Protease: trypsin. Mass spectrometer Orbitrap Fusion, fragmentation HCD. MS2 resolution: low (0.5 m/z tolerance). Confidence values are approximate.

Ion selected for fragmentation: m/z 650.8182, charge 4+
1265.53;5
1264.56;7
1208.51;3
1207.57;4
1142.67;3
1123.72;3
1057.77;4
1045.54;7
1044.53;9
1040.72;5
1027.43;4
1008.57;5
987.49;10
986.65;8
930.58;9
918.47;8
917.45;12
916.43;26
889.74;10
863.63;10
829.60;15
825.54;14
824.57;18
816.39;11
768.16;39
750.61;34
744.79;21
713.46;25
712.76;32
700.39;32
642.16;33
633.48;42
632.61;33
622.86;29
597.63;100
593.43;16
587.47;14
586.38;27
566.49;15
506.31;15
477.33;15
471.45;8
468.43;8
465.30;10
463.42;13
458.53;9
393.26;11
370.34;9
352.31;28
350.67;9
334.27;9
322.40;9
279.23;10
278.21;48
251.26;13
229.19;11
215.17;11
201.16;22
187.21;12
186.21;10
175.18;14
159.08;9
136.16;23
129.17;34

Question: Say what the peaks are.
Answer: 175.18 y1; 278.21 y2; 393.26 y3; 506.31 y4; 322.40 y5++; 700.39 y6; 916.43 y8; 1044.53 y9; 1207.57 y10; 1264.56 y11; 768.16 y14++; 712.76 y20+++; 750.61 y21+++; 215.17 b2; 352.31 b3; 465.30 b4; 477.33 b9++; 1123.72 b11; 1027.43 y9-NH3; 334.27 b3-H2O; 187.21 a2; 824.57 b8 or y15++; 136.16 imm(Y); 917.45 y8 M+1; 1045.54 y9 M+1; 1208.51 y10 M+1; 1265.53 y11 M+1

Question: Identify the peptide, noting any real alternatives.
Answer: LTHLSSGKEIGNVGYQSEGHLDCR
Estimated confidence: 0.99

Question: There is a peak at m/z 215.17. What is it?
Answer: At m/z 215.17 the ion is b2, which denotes the first 2 residues (LT), charge 1+.

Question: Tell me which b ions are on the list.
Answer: b2, b3, b4, b9 and b11.